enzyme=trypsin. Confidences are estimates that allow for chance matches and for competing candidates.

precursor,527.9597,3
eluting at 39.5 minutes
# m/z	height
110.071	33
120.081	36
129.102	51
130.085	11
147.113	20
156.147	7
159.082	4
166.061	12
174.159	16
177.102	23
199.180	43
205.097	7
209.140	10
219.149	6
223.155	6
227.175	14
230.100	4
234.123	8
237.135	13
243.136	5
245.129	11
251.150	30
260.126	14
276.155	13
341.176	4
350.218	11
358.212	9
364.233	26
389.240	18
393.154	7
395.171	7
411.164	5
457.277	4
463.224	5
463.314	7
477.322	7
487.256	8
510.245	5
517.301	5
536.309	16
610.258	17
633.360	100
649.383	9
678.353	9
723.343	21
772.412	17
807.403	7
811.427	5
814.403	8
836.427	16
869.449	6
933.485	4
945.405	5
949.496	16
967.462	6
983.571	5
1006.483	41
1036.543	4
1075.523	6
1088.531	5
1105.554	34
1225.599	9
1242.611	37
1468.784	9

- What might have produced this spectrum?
  ILIHVGSNDPFLEK - 0.99

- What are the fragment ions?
  633.360 is y5, 129.102 is y1-H2O, 199.180 is a2, 1006.483 is y9, 1242.611 is y11, 120.081 is imm. F, 1105.554 is y10, 110.071 is imm. H, 251.150 is int IH, 364.233 is int LIH, 147.113 is y1, 389.240 is y3, 949.496 is b9, 536.309 is y4, 227.175 is b2, 276.155 is y2, 237.135 is int HV, 350.218 is int IHV, 130.085 is y1-NH3, 245.129 is int PF, 209.140 is int HV-CO, 1468.784 is y13, 678.353 is y12 2+, 1225.599 is y11-NH3, 358.212 is int PFL, 487.256 is int PFLE, 477.322 is b4, 223.155 is int IH-CO, 243.136 is int LE, 1088.531 is y10-NH3

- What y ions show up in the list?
  y1, y2, y3, y4, y5, y9, y10, y11, y12 and y13.

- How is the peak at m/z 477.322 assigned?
  The peak at m/z 477.322 belongs to b4, i.e. the first 4 residues (ILIH), charge 1+.